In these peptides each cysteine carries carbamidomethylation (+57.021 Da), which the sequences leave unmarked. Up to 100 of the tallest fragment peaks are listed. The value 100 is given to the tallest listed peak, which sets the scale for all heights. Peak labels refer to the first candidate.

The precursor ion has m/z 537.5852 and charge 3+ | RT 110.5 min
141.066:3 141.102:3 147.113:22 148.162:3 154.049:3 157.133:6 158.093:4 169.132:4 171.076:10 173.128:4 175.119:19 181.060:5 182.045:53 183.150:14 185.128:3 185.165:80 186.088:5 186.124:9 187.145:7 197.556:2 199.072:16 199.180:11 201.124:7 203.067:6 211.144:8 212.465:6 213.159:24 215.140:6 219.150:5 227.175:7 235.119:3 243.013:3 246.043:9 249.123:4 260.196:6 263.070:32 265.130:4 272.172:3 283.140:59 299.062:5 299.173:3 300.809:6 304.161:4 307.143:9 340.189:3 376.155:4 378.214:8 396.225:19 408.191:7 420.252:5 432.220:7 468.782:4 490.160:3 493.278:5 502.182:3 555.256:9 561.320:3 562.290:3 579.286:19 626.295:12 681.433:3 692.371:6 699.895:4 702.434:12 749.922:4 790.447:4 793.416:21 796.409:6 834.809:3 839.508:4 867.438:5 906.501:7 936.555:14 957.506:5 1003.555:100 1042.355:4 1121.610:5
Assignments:
- y1, 147.113
- y5, 626.295
- y2, 307.143
- y4, 555.256
- y3, 408.191
- y7, 796.409
- b2, 203.067
- y8, 867.438
- b5, 502.182
Best match: SDDSPLEAGLAFTCK
Certainty: 90%
Chemical formula: C68H107N17O26S; Calculated mass: 1609.7294 Da; Mass error: +2.7 ppm; Share of listed intensity explained: 9%; Bond coverage: 9 of 14; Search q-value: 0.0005; Measured neutral mass: 1609.734 Da; Order not shown by the fragments: S1-D2, D3-P5, L6-E7, G9-L10

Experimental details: The specimen is from Rattus norvegicus. Recorded for this sample: strain: Sprague-Dawley; material: liver; treatment: none (standard diet alone); dose: 0 mg/kg body weight; medium: standard diet; time: 12 weeks. Digestion: trypsin. Mass spectrometer: Q Exactive. Fragmentation method: HCD.